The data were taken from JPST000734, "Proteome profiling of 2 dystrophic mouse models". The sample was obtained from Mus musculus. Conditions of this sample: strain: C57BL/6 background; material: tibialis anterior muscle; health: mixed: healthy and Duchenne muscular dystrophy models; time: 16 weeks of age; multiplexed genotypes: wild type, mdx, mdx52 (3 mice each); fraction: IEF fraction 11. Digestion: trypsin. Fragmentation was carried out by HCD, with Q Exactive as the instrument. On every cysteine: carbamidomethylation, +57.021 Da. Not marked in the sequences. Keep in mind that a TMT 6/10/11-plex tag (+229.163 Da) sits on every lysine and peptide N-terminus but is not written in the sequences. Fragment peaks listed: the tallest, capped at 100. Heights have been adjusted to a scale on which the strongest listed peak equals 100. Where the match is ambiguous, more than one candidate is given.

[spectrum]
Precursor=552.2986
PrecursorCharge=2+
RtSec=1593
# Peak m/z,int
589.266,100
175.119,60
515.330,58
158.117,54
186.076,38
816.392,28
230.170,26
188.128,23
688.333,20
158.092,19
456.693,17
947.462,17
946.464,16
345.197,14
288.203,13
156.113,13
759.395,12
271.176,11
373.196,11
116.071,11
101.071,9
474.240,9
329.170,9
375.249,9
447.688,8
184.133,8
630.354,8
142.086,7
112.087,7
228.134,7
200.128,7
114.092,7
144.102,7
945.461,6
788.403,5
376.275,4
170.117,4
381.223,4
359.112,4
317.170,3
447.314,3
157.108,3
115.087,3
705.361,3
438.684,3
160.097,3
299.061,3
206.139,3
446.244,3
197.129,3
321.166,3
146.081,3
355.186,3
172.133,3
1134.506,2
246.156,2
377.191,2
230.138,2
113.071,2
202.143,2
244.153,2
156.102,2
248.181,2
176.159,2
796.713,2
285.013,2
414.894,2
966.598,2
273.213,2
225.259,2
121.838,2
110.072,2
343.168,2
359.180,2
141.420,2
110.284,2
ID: N[Deamidated]EDVQLR (confident, 99%)
Intensity explained: 53% | Bonds covered: 6 of 6 | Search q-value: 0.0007
Assignments:
589.27 b3
175.12 y1
515.33 y4
816.39 b5
230.17 tag ion
688.33 b4
158.09 y1-NH3
345.20 b1
288.20 y2
759.40 y6
271.18 y2-NH3
101.07 immonium Q
474.24 b2
630.35 y5
112.09 immonium R-NH3
228.13 int(VQ)
788.40 a5
157.11 y1-H2O
446.24 a2